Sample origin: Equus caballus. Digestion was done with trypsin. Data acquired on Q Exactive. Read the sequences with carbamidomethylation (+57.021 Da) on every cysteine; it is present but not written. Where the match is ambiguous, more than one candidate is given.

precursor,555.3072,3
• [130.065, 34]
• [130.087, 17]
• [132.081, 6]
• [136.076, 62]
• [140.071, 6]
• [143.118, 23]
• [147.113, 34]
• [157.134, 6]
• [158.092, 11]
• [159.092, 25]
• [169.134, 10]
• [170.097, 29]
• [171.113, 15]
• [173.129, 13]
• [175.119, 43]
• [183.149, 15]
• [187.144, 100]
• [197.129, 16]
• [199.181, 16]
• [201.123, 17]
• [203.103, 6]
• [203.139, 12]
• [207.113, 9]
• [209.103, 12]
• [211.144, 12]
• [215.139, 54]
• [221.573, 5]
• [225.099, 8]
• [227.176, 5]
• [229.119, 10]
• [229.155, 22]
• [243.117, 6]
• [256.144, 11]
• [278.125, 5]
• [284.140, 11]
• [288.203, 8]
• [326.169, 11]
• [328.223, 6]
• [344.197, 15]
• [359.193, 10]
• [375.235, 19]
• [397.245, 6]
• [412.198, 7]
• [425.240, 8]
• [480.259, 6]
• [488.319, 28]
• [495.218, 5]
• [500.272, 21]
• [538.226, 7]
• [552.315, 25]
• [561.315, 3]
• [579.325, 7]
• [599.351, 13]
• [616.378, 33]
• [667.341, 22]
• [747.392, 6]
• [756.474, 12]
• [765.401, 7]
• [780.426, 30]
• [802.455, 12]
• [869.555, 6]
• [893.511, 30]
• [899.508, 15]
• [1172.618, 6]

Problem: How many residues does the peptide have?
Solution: 14 amino acid residues.

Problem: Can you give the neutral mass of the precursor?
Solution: Mass (neutral) 1662.900 Da, computed as (m/z − 1.00728) × 3.

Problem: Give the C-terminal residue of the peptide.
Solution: R = arginine.

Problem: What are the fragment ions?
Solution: 175.119 -> y1 | 616.378 -> y5 | 488.319 -> y4 | 159.092 -> W immonium | 143.118 -> a2 | 375.235 -> y3 | 899.508 -> y7 | 171.113 -> b2 | 599.351 -> y5-NH3 | 802.455 -> y6 | 158.092 -> y1-NH3 | 288.203 -> y2 | 579.325 -> b6 | 765.401 -> b7 | 412.198 -> internal-PWQ | 1172.618 -> y9 | 561.315 -> b6-H2O

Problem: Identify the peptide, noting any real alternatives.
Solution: VAIAHSWPWQISLR
Certainty: 99%

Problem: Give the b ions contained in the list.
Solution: b2, b6 and b7.

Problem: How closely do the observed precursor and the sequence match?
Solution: We calculate m/z 555.3071, so the error is +0.2 ppm.

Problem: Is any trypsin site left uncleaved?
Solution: Missed cleavages: none.